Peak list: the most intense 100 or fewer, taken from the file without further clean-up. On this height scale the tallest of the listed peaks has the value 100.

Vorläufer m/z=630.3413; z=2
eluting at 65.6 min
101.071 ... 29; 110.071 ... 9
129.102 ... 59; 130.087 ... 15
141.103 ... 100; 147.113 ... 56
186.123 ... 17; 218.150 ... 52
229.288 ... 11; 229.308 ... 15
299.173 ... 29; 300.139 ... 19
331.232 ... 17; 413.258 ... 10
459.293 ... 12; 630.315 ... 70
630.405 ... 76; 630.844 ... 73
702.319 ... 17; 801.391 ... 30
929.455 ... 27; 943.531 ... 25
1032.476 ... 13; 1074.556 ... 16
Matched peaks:
101.071: immonium Q
129.102: y1-H2O
130.087: y1-NH3
147.113: y1
186.123: b1
218.150: y2
299.173: int QAV
300.139: b2-NH3
331.232: y3
459.293: y4
702.319: b6
801.391: b7
929.455: b8
943.531: y9
1074.556: y10
Rank 1: (+57.02)-KMGEQAVQLAK 70%; K(+57.02)MGEQAVQLAK 20%
The doubt is over which residue is modified.
Source protein: Propionyl-CoA carboxylase alpha chain, mitochondrial (pcca-1, Q19842) | Protein positions: 301-311 | Measured neutral mass: 1258.668 Da

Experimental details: The sample was prepared from Caenorhabditis elegans. Protease: trypsin. Mass spectrometer Q Exactive HF, fragmentation HCD.